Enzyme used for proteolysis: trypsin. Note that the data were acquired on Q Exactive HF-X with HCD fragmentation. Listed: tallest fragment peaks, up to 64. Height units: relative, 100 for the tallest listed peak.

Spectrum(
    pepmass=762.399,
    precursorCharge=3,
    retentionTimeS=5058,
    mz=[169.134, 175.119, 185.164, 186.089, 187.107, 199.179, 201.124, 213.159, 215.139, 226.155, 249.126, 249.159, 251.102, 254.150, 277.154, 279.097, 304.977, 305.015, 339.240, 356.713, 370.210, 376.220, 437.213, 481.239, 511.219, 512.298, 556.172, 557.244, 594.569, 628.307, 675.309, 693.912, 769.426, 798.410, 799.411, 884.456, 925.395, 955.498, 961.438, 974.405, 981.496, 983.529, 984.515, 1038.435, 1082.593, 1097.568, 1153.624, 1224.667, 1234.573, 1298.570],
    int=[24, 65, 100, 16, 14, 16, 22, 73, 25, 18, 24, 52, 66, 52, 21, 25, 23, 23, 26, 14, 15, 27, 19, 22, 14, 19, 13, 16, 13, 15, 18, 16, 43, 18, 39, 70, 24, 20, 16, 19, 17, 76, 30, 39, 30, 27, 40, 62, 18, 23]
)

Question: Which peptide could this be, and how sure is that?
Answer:
1) VIYLEDNDVAAVVDGSLSIHR	secure, 99%

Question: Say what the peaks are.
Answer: y1 = 175.119, a2 = 185.164, int(SL) = 201.124, b2 = 213.159, int(IY-CO) = 249.159, int(IY) = 277.154, y6²⁺ = 356.713, b3 = 376.220, y4 = 512.298, y7 = 769.426, y8 = 884.456, y18²⁺ = 955.498, y9 = 983.529, y10 = 1082.593, y11 = 1153.624, y12 = 1224.667

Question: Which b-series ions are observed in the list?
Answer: b2 and b3.